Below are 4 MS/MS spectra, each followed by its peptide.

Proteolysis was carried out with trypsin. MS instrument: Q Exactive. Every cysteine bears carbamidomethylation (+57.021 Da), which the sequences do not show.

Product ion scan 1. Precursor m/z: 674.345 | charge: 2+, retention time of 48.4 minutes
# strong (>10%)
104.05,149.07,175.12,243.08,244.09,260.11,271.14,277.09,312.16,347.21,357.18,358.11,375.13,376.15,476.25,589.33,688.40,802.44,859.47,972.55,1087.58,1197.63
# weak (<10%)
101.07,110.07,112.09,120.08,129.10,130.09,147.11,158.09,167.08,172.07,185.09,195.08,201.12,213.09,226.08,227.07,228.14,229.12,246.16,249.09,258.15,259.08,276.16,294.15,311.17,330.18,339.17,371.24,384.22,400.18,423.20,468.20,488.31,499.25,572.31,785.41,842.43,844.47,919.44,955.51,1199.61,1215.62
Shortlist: {"MQDIGNVLETAR isolated at M+1": "very likely, 90%", "M[Oxidation]EVQLQDLVEK": "long shot, 5%"}
The evidence is split between these peptides.
Monoisotopic mass: 1345.6660 Da; Cleavages seen: 10 of 11
Annotated peaks under the best match:
ion	m/z
y1	175.12
y2	246.16
y3	347.21
y4	476.25
y5	589.33
y6	688.40
y7	802.44
y8	859.47
y9	972.55
y10	1087.58
b2	260.11
b3	375.13
y1-NH3	158.09
y3-NH3	330.18
y5-NH3	572.31
y7-NH3	785.41
y8-NH3	842.43
y11-H2O	1197.63
b2-NH3	243.08
b3-NH3	358.11
GN internal	172.07
DI-CO internal	201.12
DI internal	229.12
QD internal	244.09
GNV internal	271.14
QDI internal	357.18
IGNV internal	384.22
DIGN internal	400.18
imm(Q)	101.07
imm(M)	104.05
imm(R-NH3)	112.09

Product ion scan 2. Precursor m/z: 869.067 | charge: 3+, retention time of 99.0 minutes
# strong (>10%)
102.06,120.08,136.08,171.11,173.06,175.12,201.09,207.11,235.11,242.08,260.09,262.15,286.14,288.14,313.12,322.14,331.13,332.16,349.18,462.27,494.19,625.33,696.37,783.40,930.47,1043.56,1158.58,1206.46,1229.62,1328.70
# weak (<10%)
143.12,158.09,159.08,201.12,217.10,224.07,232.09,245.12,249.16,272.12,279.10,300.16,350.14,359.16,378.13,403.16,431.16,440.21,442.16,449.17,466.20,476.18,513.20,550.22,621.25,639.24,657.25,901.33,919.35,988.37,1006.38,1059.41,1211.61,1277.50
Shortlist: {"DGSAYYDFSAEAVADLFSAYISSR": "near certain, 99%"}
Monoisotopic mass: 2604.1656 Da; Cleavages seen: 20 of 23; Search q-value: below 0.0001; Protein match: V-type proton ATPase subunit E (HMPREF9195_00221, A0AA87NSX1); Protein positions: 169-192
Annotated peaks:
ion	m/z
y1	175.12
y2	262.15
y3	349.18
y4	462.27
y5	625.33
y6	696.37
y7	783.40
y8	930.47
y9	1043.56
y10	1158.58
y11	1229.62
y12	1328.70
b2	173.06
b3	260.09
b4	331.13
b5	494.19
b6	657.25
b8	919.35
b9	1006.38
b11	1206.46
b12	1277.50
y1-NH3	158.09
y2-NH3	245.12
y3-NH3	332.16
y11-H2O	1211.61
b3-H2O	242.08
b4-H2O	313.12
b5-H2O	476.18
b6-H2O	639.24
b8-H2O	901.33
b9-H2O	988.37
b10-H2O	1059.41
a3	232.09
a5	466.20
AV-CO internal	143.12
SA internal	159.08
AV internal	171.11
AE internal	201.09
IS internal	201.12
AY-CO internal	207.11
AY internal	235.11
AEA internal	272.12
YD internal	279.10
VAD internal	286.14
EAV internal	300.16
SAY internal	322.14
DFS internal	350.14
SAEA internal	359.16
YYD internal	442.16
AYYD internal	513.20
imm(E)	102.06
imm(F)	120.08
imm(Y)	136.08

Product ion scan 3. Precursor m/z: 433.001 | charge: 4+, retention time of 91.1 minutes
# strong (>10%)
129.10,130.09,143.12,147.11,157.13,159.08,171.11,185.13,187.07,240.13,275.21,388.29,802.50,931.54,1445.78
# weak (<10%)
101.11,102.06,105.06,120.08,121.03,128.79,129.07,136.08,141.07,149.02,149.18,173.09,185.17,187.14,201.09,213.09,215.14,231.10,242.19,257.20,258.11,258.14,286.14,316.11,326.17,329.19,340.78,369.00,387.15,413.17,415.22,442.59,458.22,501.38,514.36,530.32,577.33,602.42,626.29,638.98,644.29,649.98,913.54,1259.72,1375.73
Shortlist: {"AIVADAEKEAETLLKK": "near certain, 99%"}
Monoisotopic mass: 1727.9669 Da; Cleavages seen: 11 of 15; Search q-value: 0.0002; Protein match: V-type proton ATPase subunit E (HMPREF9195_00221, A0AA87NSX1); Protein positions: 37-52
Annotated peaks:
ion	m/z
y1	147.11
y2	275.21
y3	388.29
y4	501.38
y5	602.42
y7	802.50
y8	931.54
y9++	530.32
y11	1259.72
y13	1445.78
b2	185.13
y1-H2O	129.10
y1-NH3	130.09
y2-H2O	257.20
y8-H2O	913.54
a2	157.13
VA-CO internal	143.12
AD-CO internal	159.08
VA internal	171.11
AE-CO internal	173.09
AD internal	187.07
TL-CO internal	187.14
AE internal	201.09
ET-H2O internal	213.09
TL internal	215.14
ET internal	231.10
EK-H2O internal	240.13
LK internal	242.19
ADA internal	258.11
EK internal	258.14
VAD internal	286.14
DAE internal	316.11
ADAE internal	387.15
AETL internal	415.22
AEKE internal	458.22
imm(E)	102.06

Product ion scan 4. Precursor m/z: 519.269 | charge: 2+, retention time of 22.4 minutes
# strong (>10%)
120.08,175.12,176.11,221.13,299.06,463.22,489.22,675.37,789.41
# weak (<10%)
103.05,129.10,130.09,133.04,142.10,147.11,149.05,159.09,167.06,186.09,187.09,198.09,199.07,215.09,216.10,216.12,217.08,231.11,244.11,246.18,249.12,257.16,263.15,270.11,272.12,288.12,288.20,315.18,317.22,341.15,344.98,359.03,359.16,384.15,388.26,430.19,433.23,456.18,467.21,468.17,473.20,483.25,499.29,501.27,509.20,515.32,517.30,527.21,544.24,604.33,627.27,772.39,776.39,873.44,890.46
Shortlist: {"FTNASEAAVK": "near certain, 99%"}
Monoisotopic mass: 1036.5189 Da; Cleavages seen: 9 of 9; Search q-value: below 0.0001; Protein match: V-type proton ATPase subunit E (HMPREF9195_00221, A0AA87NSX1); Protein positions: 60-69
Annotated peaks:
ion	m/z
y1	147.11
y2	246.18
y3	317.22
y4	388.26
y5	517.30
y6	604.33
y7	675.37
y8	789.41
y9	890.46
b2	249.12
y1-H2O	129.10
y1-NH3	130.09
y5-H2O	499.29
y8-NH3	772.39
y9-NH3	873.44
b2-H2O	231.11
a2	221.13
TN-H2O internal	198.09
SE-H2O internal	199.07
TN internal	216.10
SE internal	217.08
ASE-H2O internal	270.11
EAA internal	272.12
ASE internal	288.12
ASEA internal	359.16
imm(F)	120.08